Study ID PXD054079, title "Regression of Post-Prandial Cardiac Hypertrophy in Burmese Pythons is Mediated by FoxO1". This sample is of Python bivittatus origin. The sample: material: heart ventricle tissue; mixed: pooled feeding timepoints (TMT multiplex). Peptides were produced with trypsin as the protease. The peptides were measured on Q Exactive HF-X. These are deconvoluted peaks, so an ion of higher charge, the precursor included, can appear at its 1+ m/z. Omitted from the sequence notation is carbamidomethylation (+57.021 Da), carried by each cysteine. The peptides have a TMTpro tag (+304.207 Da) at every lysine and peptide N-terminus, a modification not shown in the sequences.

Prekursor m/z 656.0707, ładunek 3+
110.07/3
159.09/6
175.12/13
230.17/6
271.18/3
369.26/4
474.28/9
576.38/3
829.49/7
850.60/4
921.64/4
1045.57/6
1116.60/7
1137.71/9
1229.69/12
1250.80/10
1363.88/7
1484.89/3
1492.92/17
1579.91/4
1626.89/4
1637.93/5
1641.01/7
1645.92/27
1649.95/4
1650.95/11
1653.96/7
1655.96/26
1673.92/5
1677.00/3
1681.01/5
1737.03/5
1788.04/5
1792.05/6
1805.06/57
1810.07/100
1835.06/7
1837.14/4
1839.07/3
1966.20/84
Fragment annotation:
159.09	imm W
175.12	y1
369.26	b1++
850.60	b2
921.64	b3
1045.57	y8
1116.60	y9
1229.69	y10
1363.88	b7
1966.20	prec
Possible sequences:
  KLALISELWER: 90%
Molecular formula: C79[13C]14H154N18[15N]4O23 | Calculated monoisotopic mass: 1965.1908 Da | Precursor error: -0.3 ppm | Bond coverage: 5 of 10 | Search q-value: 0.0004 | From protein: WASH complex subunit 4 (WASHC4, A0A9F2KUN6) | Protein positions: 586-596 | Observed mass: 1965.190 Da